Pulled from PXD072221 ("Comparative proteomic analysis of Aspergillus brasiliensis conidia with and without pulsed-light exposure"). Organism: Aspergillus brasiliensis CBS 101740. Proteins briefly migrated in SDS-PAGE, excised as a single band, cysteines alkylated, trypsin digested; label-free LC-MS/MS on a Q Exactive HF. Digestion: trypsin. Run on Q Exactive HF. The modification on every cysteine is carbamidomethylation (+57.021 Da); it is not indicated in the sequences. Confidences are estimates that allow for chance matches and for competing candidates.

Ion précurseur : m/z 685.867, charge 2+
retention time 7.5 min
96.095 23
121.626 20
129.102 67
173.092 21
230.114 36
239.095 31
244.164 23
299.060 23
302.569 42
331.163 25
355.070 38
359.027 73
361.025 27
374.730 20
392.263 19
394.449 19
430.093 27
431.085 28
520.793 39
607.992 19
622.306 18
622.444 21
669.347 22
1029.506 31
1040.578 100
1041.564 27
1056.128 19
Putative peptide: SAATPAGAAETAKPK
Certainty: 60%
Measured neutral mass: 1369.719 Da
Labelled peaks: y11 = 1040.578; y1-H2O = 129.102; y11 2+ = 520.793; b3 = 230.114; b4 = 331.163; y2 = 244.164